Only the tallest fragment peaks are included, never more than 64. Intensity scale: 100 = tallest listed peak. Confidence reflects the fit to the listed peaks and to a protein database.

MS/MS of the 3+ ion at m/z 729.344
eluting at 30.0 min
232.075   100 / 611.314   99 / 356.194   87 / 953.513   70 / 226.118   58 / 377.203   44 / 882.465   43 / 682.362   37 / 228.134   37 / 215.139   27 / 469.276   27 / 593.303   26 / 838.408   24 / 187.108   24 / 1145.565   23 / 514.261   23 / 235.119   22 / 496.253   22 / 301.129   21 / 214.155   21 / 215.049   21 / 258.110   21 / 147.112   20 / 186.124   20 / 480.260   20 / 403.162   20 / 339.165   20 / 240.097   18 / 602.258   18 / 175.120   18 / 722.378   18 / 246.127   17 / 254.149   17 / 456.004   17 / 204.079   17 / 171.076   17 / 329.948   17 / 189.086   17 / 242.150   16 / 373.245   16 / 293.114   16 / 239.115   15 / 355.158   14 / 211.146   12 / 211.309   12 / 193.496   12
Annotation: [(147.11, "y1"), (377.20, "y3"), (514.26, "y4"), (611.31, "y5"), (882.47, "y8"), (232.08, "b2"), (602.26, "b5"), (496.25, "y4-H2O"), (593.30, "y5-H2O"), (204.08, "a2"), (226.12, "internal-PQ"), (235.12, "internal-PH"), (239.12, "internal-HT"), (240.10, "internal-EQ-H2O"), (258.11, "internal-EQ"), (293.11, "internal-YE"), (403.16, "internal-C[+57.0215]IE")]
Top candidate: AC[+57.0215]IEQYENPQASIAPHTEK
Est. probability: 0.99
PTMs: carbamidomethylation on C2
Backbone bonds with an ion: 7 of 18
Protein match: MMS19 nucleotide excision repair protein (MMYC01_209383, A0A175VRK3)

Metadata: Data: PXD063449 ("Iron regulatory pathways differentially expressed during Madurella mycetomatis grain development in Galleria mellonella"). The specimen is from Madurella mycetomatis. Experimental condition: strain: MM55; material: mycelia; treatment: iron limitation; time: 7 days; medium: iron-deplete yeast nitrogen base with glucose and glutamine, pH 6.5; extract: SDS lysate, FASP tryptic digest. Protease: trypsin. Setup: Q Exactive, HCD.